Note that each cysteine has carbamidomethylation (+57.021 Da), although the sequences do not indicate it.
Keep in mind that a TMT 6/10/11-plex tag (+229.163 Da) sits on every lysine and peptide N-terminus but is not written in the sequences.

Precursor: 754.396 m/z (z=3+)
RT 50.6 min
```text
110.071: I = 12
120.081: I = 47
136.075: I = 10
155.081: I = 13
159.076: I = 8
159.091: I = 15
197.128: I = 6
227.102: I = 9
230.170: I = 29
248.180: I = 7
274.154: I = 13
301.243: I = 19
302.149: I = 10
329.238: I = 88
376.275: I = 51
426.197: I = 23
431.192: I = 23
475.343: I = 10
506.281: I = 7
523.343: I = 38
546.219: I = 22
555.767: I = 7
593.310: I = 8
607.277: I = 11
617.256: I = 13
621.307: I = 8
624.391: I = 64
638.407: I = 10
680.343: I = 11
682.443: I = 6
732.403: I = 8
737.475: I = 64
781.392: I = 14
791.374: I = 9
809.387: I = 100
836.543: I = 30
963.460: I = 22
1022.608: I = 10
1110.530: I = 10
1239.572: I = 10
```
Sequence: EFSSEPGFEN(+0.98)AVLTFK (confidence 95%)
Monoisotopic mass: 2260.1669 Da
Backbone bonds with an ion: 12 of 15
Protein: Glycine--tRNA ligase beta subunit (glyS, A0A6M4X901)
Protein positions: 570-585
Neutral mass: 2260.166 Da
Residues the ladder does not order: E1-F2, P6-G7, N10-A11
Fragment matches: 809.39 (b5), 737.48 (y4), 624.39 (y3), 376.28 (y1), 120.08 (imm. F), 523.34 (y2), 836.54 (y5), 230.17 (tag ion), 431.19 (int(EPGF)), 546.22 (int(PGFEN(+0.98))), 963.46 (b7), 781.39 (a5), 155.08 (int(PG)), 617.26 (int(PGFEN(+0.98)A)), 680.34 (b4), 1110.53 (b8), 1022.61 (y7), 302.15 (int(PGF)), 1239.57 (b9), 791.37 (b5-H2O), 227.10 (int(EP)), 593.31 (b3), 506.28 (b2)

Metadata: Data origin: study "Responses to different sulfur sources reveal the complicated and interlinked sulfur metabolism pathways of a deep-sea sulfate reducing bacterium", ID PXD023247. The sample material stems from Oceanidesulfovibrio marinus. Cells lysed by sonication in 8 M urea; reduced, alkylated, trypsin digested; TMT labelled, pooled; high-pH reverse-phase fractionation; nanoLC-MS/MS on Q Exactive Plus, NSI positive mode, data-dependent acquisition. Experimental condition: run type: fraction series; strain: CS1; material: cells. Digestion was done with trypsin. Instrument = Q Exactive Plus; fragmentation = HCD.